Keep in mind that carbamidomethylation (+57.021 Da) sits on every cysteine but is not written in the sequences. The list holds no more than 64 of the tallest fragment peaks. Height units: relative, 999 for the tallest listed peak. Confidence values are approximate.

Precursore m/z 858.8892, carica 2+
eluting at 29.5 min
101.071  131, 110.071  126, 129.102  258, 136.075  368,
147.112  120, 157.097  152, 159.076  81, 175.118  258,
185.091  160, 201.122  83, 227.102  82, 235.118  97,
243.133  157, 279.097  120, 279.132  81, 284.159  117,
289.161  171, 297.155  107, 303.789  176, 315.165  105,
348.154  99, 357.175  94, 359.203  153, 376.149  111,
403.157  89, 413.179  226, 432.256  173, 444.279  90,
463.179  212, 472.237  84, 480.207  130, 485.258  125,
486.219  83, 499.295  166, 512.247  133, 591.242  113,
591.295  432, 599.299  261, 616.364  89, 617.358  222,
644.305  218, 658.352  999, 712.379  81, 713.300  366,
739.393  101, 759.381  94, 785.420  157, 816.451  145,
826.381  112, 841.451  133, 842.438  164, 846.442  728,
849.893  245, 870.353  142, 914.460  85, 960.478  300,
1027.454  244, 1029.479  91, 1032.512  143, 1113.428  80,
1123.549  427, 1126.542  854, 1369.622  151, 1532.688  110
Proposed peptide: SPYDQPDEGLQQPSR
Match probability: 99%
Next best: none
Formula: C72H109N21O28
Calculated mass: 1715.7751 Da
Precursor error: -6.5 ppm
Matched intensity: 28%
Measured neutral mass: 1715.764 Da
Peptide ends: one end was not made by the enzyme
Order not fixed by the main ion series: S1-P2, G9-Q12, P13-S14
Annotation: 175.118 y1, 359.203 y3, 785.420 y7, 914.460 y8, 1029.479 y9, 1126.542 y10, 1369.622 y12, 1532.688 y13, 185.091 b2, 348.154 b3, 463.179 b4, 591.242 b5, 157.097 a2, 849.893 p-H2O²⁺, 376.149 internal PYD, 101.071 Q immonium, 136.075 Y immonium

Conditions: The analysed material came from Actinia fragacea. Sample conditions: extract: SDT buffer protein extract, trypsin digest. The proteins underwent trypsin digestion. Fragmentation: HCD; instrument: Q Exactive HF.